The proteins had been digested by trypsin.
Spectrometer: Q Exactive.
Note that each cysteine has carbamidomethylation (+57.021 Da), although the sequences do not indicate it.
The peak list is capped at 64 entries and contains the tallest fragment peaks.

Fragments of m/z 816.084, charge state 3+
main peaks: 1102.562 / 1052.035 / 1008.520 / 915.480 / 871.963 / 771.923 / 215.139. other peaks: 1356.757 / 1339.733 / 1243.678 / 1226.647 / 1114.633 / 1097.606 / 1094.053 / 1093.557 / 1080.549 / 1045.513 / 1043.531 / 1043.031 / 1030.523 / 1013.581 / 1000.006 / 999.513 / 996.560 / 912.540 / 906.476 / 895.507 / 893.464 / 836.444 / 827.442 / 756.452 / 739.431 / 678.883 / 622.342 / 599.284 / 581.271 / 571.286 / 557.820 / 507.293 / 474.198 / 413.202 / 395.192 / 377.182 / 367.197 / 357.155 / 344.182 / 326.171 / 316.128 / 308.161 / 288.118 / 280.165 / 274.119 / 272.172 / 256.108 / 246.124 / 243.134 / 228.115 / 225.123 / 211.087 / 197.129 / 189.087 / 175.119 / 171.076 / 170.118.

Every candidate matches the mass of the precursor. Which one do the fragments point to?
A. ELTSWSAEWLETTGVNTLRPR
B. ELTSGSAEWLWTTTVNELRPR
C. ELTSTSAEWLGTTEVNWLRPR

ELTSWSAEWLETTGVNTLRPR (A).

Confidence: confident, 99%
Explained peaks: 171.076 int. TS-H2O, 175.119 y1, 189.087 int. TS, 215.139 a2, 225.123 b2-H2O, 243.134 b2, 246.124 int. SW-CO, 256.108 int. SW-H2O, 272.172 y2, 274.119 int. SW, 288.118 int. SAE, 316.128 int. EW, 326.171 b3-H2O, 344.182 b3, 413.202 b4-H2O, 474.198 int. WSAE, 507.293 y9²⁺, 557.820 y10²⁺, 599.284 b5-H2O, 622.342 y11²⁺, 678.883 y12²⁺, 756.452 y6, 771.923 y13²⁺, 827.442 y14-H2O²⁺, 836.444 y14²⁺, 871.963 y15²⁺, 895.507 y8-NH3, 906.476 y16-H2O²⁺, 912.540 y8, 915.480 y16²⁺, 996.560 y9-NH3, 999.513 y17-H2O²⁺, 1000.006 y17-NH3²⁺, 1008.520 y17²⁺, 1013.581 y9, 1043.031 y18-H2O²⁺, 1043.531 y18-NH3²⁺, 1052.035 y18²⁺, 1093.557 y19-H2O²⁺, 1094.053 y19-NH3²⁺, 1097.606 y10-NH3, 1102.562 y19²⁺, 1114.633 y10, 1226.647 y11-NH3, 1243.678 y11, 1339.733 y12-NH3, 1356.757 y12